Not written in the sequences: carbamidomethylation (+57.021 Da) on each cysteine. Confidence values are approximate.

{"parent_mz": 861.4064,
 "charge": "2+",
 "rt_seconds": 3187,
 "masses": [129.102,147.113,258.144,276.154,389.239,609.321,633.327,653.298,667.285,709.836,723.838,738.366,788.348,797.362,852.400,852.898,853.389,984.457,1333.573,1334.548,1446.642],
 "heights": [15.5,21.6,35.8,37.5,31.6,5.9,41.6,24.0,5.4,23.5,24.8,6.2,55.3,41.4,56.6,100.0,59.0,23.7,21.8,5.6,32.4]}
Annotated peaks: y1 +K = 147.113 | y2 +E = 276.154 | y3 +I = 389.239 | y5 +GY = 609.321 | y6 +E = 738.366 | y7 +D = 853.389 | y10(2+) +QKR = 633.327 | b8 = 984.457 | b11 +EGY = 1333.573 | b11(2+) = 667.285 | b12 +I = 1446.642 | b12(2+) = 723.838 | b13(2+) +E = 788.348 | y1-H2O = 129.102 | y2-H2O = 258.144 | p-H2O(2+) = 852.400 | p-NH3(2+) = 852.898
Hits:
- [Acetyl]-ANNDQKRDEGYIEK (0.99)
Mods: acetylation on the N-terminus; Mass error: -2.0 ppm; Explained intensity: 86%; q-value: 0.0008; Source protein: Small ribosomal subunit protein uS5 (rpsE, Q88QL8); Protein positions: 2-15; Taxon: Pseudomonas putida; Measured neutral mass: 1720.798 Da; Residues whose order the peaks leave open: A1-D4, Q5-R7, G10-Y11

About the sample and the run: The biological source of the sample is Pseudomonas putida KT2440. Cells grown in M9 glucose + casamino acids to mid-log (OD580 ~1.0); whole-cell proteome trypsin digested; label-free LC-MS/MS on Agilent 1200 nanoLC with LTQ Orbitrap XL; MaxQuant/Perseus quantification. Experimental condition: strain: PaW85 (KT2440 isogenic); material: whole cells; genotype: truA deletion; medium: M9 glucose + casamino acids; time: mid-log phase. Cleaved with trypsin. Data acquired on LTQ Orbitrap XL.